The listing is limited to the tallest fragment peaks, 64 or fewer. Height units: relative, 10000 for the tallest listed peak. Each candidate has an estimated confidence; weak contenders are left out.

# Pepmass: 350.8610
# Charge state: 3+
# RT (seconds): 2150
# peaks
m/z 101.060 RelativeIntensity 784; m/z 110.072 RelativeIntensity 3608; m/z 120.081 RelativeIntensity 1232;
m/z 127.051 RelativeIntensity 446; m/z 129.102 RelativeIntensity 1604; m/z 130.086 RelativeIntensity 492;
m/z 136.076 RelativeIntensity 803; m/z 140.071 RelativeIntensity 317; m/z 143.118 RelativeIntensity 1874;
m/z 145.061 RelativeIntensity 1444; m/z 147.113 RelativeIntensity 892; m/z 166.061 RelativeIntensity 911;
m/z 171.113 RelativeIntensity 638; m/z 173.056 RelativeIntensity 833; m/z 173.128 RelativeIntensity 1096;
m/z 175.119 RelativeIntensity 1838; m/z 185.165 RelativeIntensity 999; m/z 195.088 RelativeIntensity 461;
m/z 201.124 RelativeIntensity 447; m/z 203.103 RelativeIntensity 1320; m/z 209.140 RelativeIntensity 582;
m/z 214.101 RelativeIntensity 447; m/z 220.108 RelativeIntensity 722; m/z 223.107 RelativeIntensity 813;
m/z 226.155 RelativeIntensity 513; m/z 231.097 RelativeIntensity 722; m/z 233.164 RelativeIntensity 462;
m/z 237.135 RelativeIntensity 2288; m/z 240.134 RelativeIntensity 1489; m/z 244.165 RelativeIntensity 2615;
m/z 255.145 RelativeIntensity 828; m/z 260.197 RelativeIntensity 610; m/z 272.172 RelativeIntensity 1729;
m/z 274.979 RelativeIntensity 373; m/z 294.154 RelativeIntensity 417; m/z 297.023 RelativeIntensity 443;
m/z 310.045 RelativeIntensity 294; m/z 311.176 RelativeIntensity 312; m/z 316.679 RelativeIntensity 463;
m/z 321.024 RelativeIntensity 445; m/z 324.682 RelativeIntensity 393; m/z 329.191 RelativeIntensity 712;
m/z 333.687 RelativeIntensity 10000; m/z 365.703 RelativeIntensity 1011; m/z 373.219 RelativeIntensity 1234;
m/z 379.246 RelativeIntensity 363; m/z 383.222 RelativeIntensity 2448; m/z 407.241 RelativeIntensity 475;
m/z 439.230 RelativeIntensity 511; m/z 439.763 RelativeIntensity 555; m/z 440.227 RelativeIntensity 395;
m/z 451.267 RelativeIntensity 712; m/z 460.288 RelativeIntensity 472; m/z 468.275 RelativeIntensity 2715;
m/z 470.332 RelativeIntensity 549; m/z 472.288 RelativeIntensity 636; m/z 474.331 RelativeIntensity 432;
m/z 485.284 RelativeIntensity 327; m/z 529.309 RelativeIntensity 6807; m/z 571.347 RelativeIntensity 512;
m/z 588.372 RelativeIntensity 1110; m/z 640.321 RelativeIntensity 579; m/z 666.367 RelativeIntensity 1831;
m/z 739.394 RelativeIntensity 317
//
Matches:
- N(deam)GLVHGVTPR (99%)
Modifications: deamidation on N1
Elemental formula: C45H75N15O14
Calculated monoisotopic mass: 1049.5618 Da
Mass error: -0.6 ppm
Intensity explained: 61%
Bond coverage: 9 of 9
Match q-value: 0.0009
Source protein: Protein Jumonji (Jarid2, Q62315)
Location: 756-765
Stretches of unproven order: none
Ion assignments:
333.687 → y6 2+
529.309 → y5
110.072 → imm(H)
468.275 → y9 2+
383.222 → y7 2+
237.135 → internal-VH
143.118 → internal-GL-CO
175.119 → y1
666.367 → y6
272.172 → y2
145.061 → a2
373.219 → y3
173.128 → internal-VT-CO
173.056 → b2
255.145 → y2-NH3
171.113 → internal-GL
472.288 → y4
209.140 → internal-VH-CO
439.763 → y8 2+
407.241 → internal-GLVH
195.088 → internal-HG
201.124 → internal-VT
294.154 → internal-VHG
324.682 → y6-H2O 2+

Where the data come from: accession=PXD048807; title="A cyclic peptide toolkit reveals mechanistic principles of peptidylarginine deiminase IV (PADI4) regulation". Sample from Mus musculus. Recorded for this sample: strain: E14 mouse embryonic stem cells; material: cell lysate; genotype: stable expression of human PADI4; extract: cyclic peptide pull-down. Proteolysis: trypsin. Peptides were fragmented with HCD and the spectra were recorded on Q Exactive.